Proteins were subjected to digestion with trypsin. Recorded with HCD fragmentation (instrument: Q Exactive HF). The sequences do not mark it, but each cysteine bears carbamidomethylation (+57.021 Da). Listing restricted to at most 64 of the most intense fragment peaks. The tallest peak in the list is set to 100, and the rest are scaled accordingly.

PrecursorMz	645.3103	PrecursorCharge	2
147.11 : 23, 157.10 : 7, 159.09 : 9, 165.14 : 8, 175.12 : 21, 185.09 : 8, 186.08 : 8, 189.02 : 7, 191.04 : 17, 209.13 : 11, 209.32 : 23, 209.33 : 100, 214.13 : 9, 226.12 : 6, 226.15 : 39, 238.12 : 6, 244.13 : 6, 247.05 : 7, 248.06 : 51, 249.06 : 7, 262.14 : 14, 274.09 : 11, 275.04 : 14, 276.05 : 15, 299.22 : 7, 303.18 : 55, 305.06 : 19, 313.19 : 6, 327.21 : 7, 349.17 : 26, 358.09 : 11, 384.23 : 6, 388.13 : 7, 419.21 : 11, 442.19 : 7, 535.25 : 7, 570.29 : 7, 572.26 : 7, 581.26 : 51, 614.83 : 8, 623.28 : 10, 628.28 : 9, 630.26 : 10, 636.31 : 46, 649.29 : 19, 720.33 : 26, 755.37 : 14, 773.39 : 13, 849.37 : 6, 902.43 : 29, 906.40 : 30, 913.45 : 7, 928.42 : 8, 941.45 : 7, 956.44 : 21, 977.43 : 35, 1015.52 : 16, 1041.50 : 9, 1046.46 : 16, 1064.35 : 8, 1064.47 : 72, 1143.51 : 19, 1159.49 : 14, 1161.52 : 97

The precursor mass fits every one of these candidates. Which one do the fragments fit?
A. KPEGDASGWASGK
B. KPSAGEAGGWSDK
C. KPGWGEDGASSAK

KPSAGEAGGWSDK, labeled B. The counts of b and y ions that match are 8 for A, 20 for B and 7 for C.

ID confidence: high, 99%
Peaks accounted for: 147.11 -> y(1); 262.14 -> y(2); 349.17 -> y(3); 535.25 -> y(4); 649.29 -> y(6); 720.33 -> y(7); 849.37 -> y(8); 906.40 -> y(9); 977.43 -> y(10); 1064.47 -> y(11); 1161.52 -> y(12); 581.26 -> y(12)++; 226.15 -> b(2); 313.19 -> b(3); 384.23 -> b(4); 570.29 -> b(6); 755.37 -> b(9); 941.45 -> b(10); 1143.51 -> b(12); 572.26 -> b(12)++; 244.13 -> y(2)-H2O; 1046.46 -> y(11)-H2O; 209.13 -> b(2)-NH3; 913.45 -> a(10); 636.31 -> parent-H2O++; 157.10 -> internal PS-CO; 185.09 -> internal PS; 442.19 -> internal PSAGE; 159.09 -> immonium W